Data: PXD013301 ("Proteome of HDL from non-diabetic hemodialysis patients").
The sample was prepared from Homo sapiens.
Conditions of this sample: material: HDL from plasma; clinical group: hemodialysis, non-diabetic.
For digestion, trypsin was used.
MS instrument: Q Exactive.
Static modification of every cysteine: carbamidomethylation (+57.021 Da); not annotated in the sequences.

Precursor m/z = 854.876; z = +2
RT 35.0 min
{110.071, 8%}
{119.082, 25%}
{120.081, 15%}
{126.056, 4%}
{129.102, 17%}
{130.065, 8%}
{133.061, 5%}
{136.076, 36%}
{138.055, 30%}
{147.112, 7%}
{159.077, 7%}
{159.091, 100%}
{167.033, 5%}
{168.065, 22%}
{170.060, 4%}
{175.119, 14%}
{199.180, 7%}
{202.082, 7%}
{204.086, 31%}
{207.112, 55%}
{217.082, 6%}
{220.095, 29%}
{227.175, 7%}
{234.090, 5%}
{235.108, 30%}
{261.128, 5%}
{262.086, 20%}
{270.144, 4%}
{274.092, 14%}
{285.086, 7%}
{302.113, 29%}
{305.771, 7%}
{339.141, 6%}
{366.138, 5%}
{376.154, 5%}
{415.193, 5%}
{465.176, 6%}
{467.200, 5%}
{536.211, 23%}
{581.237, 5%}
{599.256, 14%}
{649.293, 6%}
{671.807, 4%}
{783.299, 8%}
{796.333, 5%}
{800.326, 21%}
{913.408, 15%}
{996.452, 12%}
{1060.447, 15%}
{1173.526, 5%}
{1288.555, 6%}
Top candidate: AYWDIM[Oxidation]ISNHQNSN, 99%
Modified residues: oxidation on M6
Chemical formula: C73H105N21O25S
Share of listed intensity explained: 62%
Cleavages seen: 10 of 13
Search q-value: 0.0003
Protein's organism: Homo sapiens
Observed mass: 1707.737 Da
Specificity: one end was not made by the enzyme
Explained peaks: {"159.091": "imm(W)", "207.112": "a2", "136.076": "imm(Y)", "235.108": "b2", "302.113": "internal-WD", "220.095": "y2", "536.211": "b4", "800.326": "y7", "1060.447": "y9", "913.408": "y8", "599.256": "y5", "996.452": "b8", "110.071": "imm(H)", "783.299": "y7-NH3", "202.082": "y2-H2O", "339.141": "internal-SNH", "1288.555": "y11", "465.176": "internal-YWD", "649.293": "b5", "376.154": "internal-DIM[Oxidation]", "467.200": "internal-SNHQ", "581.237": "y5-H2O", "133.061": "y1", "261.128": "internal-IM[Oxidation]", "1173.526": "y10", "796.333": "b6"}